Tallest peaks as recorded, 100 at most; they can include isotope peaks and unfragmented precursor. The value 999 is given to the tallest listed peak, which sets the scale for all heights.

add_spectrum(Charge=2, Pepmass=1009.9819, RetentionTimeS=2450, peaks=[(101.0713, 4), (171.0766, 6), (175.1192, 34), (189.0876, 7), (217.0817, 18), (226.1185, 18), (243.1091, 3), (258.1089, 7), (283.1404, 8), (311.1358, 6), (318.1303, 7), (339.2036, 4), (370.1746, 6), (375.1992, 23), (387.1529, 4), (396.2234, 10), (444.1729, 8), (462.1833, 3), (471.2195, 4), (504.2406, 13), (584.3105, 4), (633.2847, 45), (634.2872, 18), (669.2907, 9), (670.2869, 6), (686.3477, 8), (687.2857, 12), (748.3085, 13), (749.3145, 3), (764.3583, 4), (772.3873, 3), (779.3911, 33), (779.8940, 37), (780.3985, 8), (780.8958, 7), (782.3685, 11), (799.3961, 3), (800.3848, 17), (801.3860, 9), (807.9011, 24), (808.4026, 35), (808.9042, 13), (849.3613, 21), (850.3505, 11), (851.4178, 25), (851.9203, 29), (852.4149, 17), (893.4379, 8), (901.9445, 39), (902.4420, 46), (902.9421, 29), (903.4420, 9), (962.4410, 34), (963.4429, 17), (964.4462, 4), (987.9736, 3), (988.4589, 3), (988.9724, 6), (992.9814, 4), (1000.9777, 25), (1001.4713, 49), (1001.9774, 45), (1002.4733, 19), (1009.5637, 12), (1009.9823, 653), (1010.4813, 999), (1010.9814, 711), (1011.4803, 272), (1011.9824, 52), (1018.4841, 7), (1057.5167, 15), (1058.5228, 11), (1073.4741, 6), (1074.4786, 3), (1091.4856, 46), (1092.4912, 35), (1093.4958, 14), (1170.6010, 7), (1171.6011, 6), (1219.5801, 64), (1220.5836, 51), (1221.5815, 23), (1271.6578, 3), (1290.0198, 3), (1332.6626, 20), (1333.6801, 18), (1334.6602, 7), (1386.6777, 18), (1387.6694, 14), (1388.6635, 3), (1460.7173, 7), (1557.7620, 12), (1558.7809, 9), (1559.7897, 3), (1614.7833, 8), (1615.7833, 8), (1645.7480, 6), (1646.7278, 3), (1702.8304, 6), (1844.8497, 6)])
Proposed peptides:
1) SETSGPQIKELTDEEAER, probability 99%
Modified residues: none; Formula: C82H135N23O36; Matched intensity: 95%; Bonds covered: 15 of 17; Organism: Homo sapiens; Residues the ladder does not order: S1-E2, A16-E17
Annotation:
175.12 y1
375.20 y3
504.24 y4
633.28 y5
748.31 y6
849.36 y7
962.44 y8
1091.49 y9
1219.58 y10
1332.66 y11
1460.72 y12
1557.76 y13
779.39 y13++
1614.78 y14
807.90 y14++
851.42 y15++
901.94 y16++
217.08 b2
318.13 b3
462.18 b5
800.38 b8
1057.52 b10
1170.60 b11
1271.66 b12
1386.68 b13
1844.85 b17
1073.47 y9-H2O
799.40 y14-NH3++
893.44 y16-NH3++
387.15 b4-H2O
444.17 b5-H2O
669.29 b7-H2O
782.37 b8-H2O
189.09 a2
772.39 a8
1000.98 precursor-H2O++
1001.47 precursor-NH3++
1009.98 precursor++
226.12 PQ internal
283.14 GPQ internal
339.20 PQI internal
370.17 SGPQ internal
396.22 GPQI internal
101.07 immonium Q
634.29 y5 isotope
749.31 y6 isotope
779.89 y13++ isotope
780.40 y13++ 2nd isotope
780.90 y13++ 3rd isotope
801.39 b8 isotope
808.40 y14++ isotope
808.90 y14++ 2nd isotope
851.92 y15++ isotope
852.41 y15++ 2nd isotope
902.44 y16++ isotope
902.94 y16++ 2nd isotope
903.44 y16++ 3rd isotope
963.44 y8 isotope
964.45 y8 2nd isotope
1001.98 precursor-NH3++ isotope
1002.47 precursor-NH3++ 2nd isotope
1010.48 precursor++ isotope
1010.98 precursor++ 2nd isotope
1011.48 precursor++ 3rd isotope
1058.52 b10 isotope
1074.48 y9-H2O isotope
1092.49 y9 isotope
1093.50 y9 2nd isotope
1171.60 b11 isotope
1220.58 y10 isotope
1221.58 y10 2nd isotope
1387.67 b13 isotope
1388.66 b13 2nd isotope
1615.78 y14 isotope

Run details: The specimen is from Homo sapiens. Sample details: extract: whole proteome; method: triplex SILAC (light/medium/heavy), basic reversed-phase fractionation, Q Exactive; silac mix: light DMSO, medium lenalidomide 1 uM, heavy lenalidomide 10 uM; fraction: 06. Enzyme used for proteolysis: trypsin. Fragmentation type: HCD.